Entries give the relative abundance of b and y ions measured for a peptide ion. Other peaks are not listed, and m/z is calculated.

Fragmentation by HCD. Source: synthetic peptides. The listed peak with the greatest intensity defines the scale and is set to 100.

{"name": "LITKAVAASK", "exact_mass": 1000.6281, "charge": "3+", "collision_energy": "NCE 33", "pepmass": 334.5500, "peak_list": [[546.3246, 100, "y6"], [234.1448, 78, "y2"], [376.2191, 69, "y4"], [305.1819, 48, "y3"], [475.2875, 34, "y5"], [147.1128, 32, "y1"], [674.4196, 19, "y7"], [337.7134, 16, "y7++"], [775.4672, 12, "y8"], [388.2372, 11, "y8++"], [227.1754, 8, "b2"], [527.3552, 4, "b5"], [444.7793, 1, "y9++"]]}

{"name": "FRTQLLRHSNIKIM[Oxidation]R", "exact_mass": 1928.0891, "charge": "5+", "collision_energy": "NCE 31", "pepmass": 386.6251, "peak_list": [[435.2384, 100, "y3"], [533.2831, 79, "b4"], [304.1768, 75, "b2"], [428.5837, 65, "y10+++"], [175.1190, 63, "y1"], [563.3334, 56, "y4"], [466.2784, 48, "y11+++"], [458.2798, 46, "b7++"], [405.2245, 42, "b3"], [322.1544, 35, "y2"], [282.1703, 33, "y4++"], [338.7124, 27, "y5++"], [627.3467, 27, "b10++"], [439.2498, 25, "y7++"], [395.7338, 19, "y6++"], [526.8093, 15, "b8++"], [390.8890, 13, "y9+++"], [507.7793, 12, "y8++"], [646.3671, 10, "b5"], [267.1452, 8, "b4++"], [351.5419, 8, "b8+++"], [380.5526, 8, "b9+++"], [418.5669, 8, "b10+++"], [642.3719, 8, "y10++"], [152.5920, 6, "b2++"], [203.1159, 6, "b3++"], [218.1228, 6, "y3++"], [570.3253, 6, "b9++"], [759.4512, 6, "b6"], [338.8553, 4, "y8+++"], [585.8298, 4, "y9++"]]}

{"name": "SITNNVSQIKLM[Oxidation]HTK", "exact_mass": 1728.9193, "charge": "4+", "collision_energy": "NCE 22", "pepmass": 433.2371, "peak_list": [[551.3079, 100, "y9++"], [530.2569, 27, "b5"], [510.6083, 19, "y13+++"], [657.8635, 17, "y11++"], [201.1234, 9, "b2"], [507.7919, 8, "y8++"], [600.8421, 8, "y10++"], [443.7626, 7, "y7++"], [543.3011, 5, "b10++"], [367.8744, 4, "y9+++"], [714.8850, 4, "y12++"], [416.2140, 3, "b4"], [645.3389, 3, "y5"], [147.1128, 2, "y1"], [773.4338, 2, "y6"], [629.3253, 1, "b6"]]}

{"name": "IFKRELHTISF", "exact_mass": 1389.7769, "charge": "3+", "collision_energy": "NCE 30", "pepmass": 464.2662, "peak_list": [[166.0863, 100, "y1"], [513.2982, 62, "b8++"], [253.1183, 61, "y2"], [613.3562, 40, "b10++"], [462.7743, 36, "b7++"], [569.8402, 32, "b9++"], [639.3537, 14, "y10++"], [565.8195, 7, "y9++"], [787.4825, 4, "b6"], [924.5414, 4, "b7"], [261.1598, 3, "b2"], [674.3984, 3, "b5"]]}

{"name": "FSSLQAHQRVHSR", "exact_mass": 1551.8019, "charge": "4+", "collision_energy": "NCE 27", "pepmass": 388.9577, "peak_list": [[559.7999, 100, "y9++"], [495.7707, 74, "y8++"], [616.3420, 48, "y10++"], [469.2518, 37, "y12+++"], [460.2521, 29, "y7++"], [440.2411, 28, "y11+++"], [411.2304, 18, "y10+++"], [391.7226, 14, "y6++"], [262.1510, 9, "y2"], [175.1190, 8, "y1"], [659.8580, 7, "y11++"], [235.1077, 6, "b2"], [373.5357, 6, "y9+++"], [327.6934, 4, "y5++"], [399.2099, 3, "y3"], [498.2783, 3, "y4"]]}

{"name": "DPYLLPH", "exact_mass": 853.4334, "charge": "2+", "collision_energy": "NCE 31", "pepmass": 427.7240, "peak_list": [[253.1295, 100, "y2"], [156.0768, 36, "y1"], [213.0870, 13, "b2"], [366.2136, 13, "y3"], [370.2105, 12, "y6++"], [479.2976, 11, "y4"], [376.1503, 10, "b3"], [642.3610, 10, "y5"], [489.2344, 3, "b4"], [602.3184, 1, "b5"]]}

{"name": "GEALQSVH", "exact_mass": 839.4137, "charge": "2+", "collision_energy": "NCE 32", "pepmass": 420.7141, "peak_list": [[156.0768, 100, "y1"], [187.0713, 97, "b2"], [342.1772, 34, "y3"], [258.1085, 26, "b3"], [654.3569, 26, "y6"], [583.3198, 21, "y5"], [470.2358, 19, "y4"], [255.1452, 18, "y2"]]}

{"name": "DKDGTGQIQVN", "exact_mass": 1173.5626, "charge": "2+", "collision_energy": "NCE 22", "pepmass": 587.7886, "peak_list": [[943.4479, 100, "b9"], [133.0608, 96, "y1"], [232.1292, 92, "y2"], [521.7618, 85, "b10++"], [1042.5164, 74, "b10"], [472.2276, 68, "b9++"], [815.3893, 50, "b8"], [360.1878, 36, "y3"], [702.3053, 30, "b7"], [473.2718, 20, "y4"], [244.1292, 16, "b2"], [517.2253, 15, "b5"], [931.4479, 12, "y9"], [658.3519, 8, "y6"], [359.1561, 6, "b3"], [408.1983, 6, "b8++"], [574.2467, 5, "b6"], [416.1776, 4, "b4"], [601.3304, 4, "y5"], [759.3995, 3, "y7"], [351.6563, 1, "b7++"]]}

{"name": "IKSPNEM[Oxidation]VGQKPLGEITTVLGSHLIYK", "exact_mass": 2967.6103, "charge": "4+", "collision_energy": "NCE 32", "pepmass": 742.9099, "peak_list": [[817.4567, 100, "y7"], [930.5407, 78, "y8"], [812.9218, 53, "b15++"], [242.1863, 50, "b2"], [310.1761, 29, "y2"], [329.2183, 24, "b3"], [465.7740, 23, "y8++"], [1029.6091, 22, "y9"], [1231.7045, 22, "y11"], [869.4638, 21, "b16++"], [1130.6569, 21, "y10"], [147.1128, 19, "y1"], [870.9984, 19, "y16++"], [909.8177, 16, "y25+++"], [880.8070, 15, "y24+++"], [760.4352, 14, "y6"], [970.5115, 14, "b18++"], [915.4604, 11, "b8"], [673.4032, 10, "y5"], [952.5161, 10, "y26+++"], [1020.0457, 10, "b19++"], [1100.5405, 10, "b10"], [423.2602, 9, "y3"], [1027.5858, 9, "y19++"], [849.4597, 8, "b24+++"], [409.2320, 7, "y7++"], [536.3442, 7, "y4"], [565.8320, 7, "y10++"], [616.3559, 7, "y11++"], [811.7651, 7, "b23+++"], [919.9877, 7, "b17++"], [669.3566, 6, "b6"], [748.4005, 6, "b14++"], [816.3920, 6, "b7"], [1228.6354, 6, "b11"], [972.4819, 5, "b9"], [515.3082, 4, "y9++"], [581.0013, 4, "y16+++"], [719.8898, 4, "b13++"], [848.4561, 4, "y23+++"], [887.1544, 4, "b25+++"], [941.5089, 4, "b26+++"], [1077.1201, 4, "y20++"], [1150.6378, 4, "y21++"], [254.1499, 3, "y6+++"], [380.7213, 3, "y6++"], [542.2836, 3, "b15+++"], [613.6609, 3, "b17+++"], [718.4158, 3, "y20+++"], [1273.6860, 3, "b24++"], [1530.8527, 3, "y14"], [1740.9895, 3, "y16"]]}

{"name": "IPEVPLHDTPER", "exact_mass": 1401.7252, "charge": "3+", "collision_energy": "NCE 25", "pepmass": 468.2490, "peak_list": [[645.3279, 100, "y11++"], [482.7460, 31, "y8++"], [532.2802, 21, "y9++"], [596.8015, 19, "y10++"], [964.4847, 17, "y8"], [536.3079, 12, "b5"], [617.2889, 12, "y5"], [377.6776, 7, "y6++"], [502.2620, 7, "y4"], [211.1441, 5, "b2"], [401.2143, 5, "y3"], [754.3478, 2, "y6"]]}